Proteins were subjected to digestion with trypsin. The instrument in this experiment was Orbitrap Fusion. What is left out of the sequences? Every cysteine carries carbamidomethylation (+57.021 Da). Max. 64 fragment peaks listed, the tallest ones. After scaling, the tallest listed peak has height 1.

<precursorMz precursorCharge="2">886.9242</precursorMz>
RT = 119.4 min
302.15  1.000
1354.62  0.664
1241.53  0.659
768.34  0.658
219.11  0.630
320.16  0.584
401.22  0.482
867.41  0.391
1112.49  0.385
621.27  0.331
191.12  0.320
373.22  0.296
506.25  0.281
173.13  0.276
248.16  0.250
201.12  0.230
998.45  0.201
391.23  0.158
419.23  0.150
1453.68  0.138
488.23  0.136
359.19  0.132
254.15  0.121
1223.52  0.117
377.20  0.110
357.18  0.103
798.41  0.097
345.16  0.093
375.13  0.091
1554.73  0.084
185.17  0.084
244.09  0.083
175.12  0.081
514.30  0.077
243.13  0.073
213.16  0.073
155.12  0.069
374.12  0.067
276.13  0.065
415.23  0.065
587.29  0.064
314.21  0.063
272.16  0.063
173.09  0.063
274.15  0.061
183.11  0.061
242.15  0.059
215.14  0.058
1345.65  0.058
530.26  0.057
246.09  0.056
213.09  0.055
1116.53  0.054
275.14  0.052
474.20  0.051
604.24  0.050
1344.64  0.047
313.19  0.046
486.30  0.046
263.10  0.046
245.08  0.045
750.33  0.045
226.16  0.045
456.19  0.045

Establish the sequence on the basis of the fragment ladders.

The precursor has m/z 886.9242 and charge 2+, which gives a neutral mass of 1771.834 Da.

y series (read from the C-terminus; start 19.018, water plus a proton):
y2 248.16: +229.14 = maybe K + T; order not shown
y3 377.20: +129.04 = E
y4 506.25: +129.05 = E
y5 621.27: +115.02 = D
y6 768.34: +147.07 = F
y7 867.41: +99.07 = V
y8 998.45: +131.04 = M
y9 1112.49: +114.04 = N
y10 1241.53: +129.04 = E
y11 1354.62: +113.09 = L/I
y12 1453.68: +99.06 = V
y13 1554.73: +101.05 = T
Last y -> MH+ (whole peptide): 218.11 = maybe A + F; order not shown

b series, N-terminal end first, starting from the mass of a proton (1.007):
b2 219.11: +218.10 = maybe A + F; order not shown
b3 320.16: +101.05 = T
b4 419.23: +99.07 = V

Reading, N- to C-terminus: {218.10}TVLENMVFDEE{229.14} (unresolved stretches are given as masses). L = Leu or Ile.

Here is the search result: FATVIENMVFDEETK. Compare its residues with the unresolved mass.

Gap 218.10 -> FA (218.106)
Gap 229.14 -> TK (229.143)
Its calculated mass is 1771.834 Da, and the precursor gives 1771.834.

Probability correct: 99%
Marked peaks: 302.15 [b3-18]; 1354.62 [y11]; 1241.53 [y10]; 768.34 [y6]; 219.11 [b2]; 320.16 [b3]; 401.22 [b4-18]; 867.41 [y7]; 1112.49 [y9]; 621.27 [y5]; 191.12 [a2]; 506.25 [y4]; 173.13 [internal TV-28]; 248.16 [y2]; 201.12 [internal TV]; 998.45 [y8]; 391.23 [a4]; 419.23 [b4]; 1453.68 [y12]; 488.23 [y4-18]; 359.19 [y3-18]; 254.15 [internal ATV-18]; 1223.52 [y10-18]; 377.20 [y3]; 357.18 [internal IEN]; 345.16 [internal NMV]; 375.13 [internal ENM]; 1554.73 [y13]; 185.17 [internal VI-28]; 244.09 [internal EN]; 514.30 [b5-18]; 243.13 [internal IE]; 213.16 [internal VI]; 374.12 [internal DEE]; 314.21 [internal TVI]; 272.16 [internal ATV]; 173.09 [internal AT]; 183.11 [internal TV-18]; 215.14 [internal IE-28]; 246.09 [internal NM]; 474.20 [internal ENMV]; 263.10 [internal FD]; 245.08 [internal DE]; 750.33 [y6-18]